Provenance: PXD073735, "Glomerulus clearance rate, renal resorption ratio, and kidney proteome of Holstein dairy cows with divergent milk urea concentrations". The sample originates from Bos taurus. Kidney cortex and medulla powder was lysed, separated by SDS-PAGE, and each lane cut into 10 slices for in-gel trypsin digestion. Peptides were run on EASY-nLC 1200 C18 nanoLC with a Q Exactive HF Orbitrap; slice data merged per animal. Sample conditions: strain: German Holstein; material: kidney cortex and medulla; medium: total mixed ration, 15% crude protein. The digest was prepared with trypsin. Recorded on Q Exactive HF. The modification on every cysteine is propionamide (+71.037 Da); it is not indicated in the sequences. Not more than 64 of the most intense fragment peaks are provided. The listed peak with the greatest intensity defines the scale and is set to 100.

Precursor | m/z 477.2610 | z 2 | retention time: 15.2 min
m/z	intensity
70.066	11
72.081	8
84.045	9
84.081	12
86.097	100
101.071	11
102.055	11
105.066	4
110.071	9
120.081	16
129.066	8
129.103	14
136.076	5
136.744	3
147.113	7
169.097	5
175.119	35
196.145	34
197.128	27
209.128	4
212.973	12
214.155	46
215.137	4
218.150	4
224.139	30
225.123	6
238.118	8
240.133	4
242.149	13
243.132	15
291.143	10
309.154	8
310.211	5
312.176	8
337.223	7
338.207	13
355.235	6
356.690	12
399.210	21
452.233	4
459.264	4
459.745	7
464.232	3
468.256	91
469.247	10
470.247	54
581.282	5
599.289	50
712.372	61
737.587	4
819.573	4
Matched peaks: y_1 +R 175.119; y_2 +H 312.176; y_3 +S 399.210; y_4 +A 470.247; y_5 +E 599.289; y_6 +L 712.372; y_6^2 356.690; b_2 +QL 242.149; b_3 +L 355.235; y_4-18 452.233; y_5-18 581.282; y_5-18^2 291.143; b_2-18 224.139; b_2-17 225.123; b_3-18 337.223; b_3-17 338.207; a_1 101.071; a_2 214.155; p-18^2 468.256; internal LE-28 215.137; internal LE 243.132; immonium E-18 84.045; immonium L/I 86.097; immonium E 102.055; immonium H 110.071
Candidates, best first:
- QLLEASHR, 99%
Modified residues: none
Molecular formula: C40H68N14O13
Matched intensity: 73%
Species: Bos taurus
Order taken from the database: Q1-L2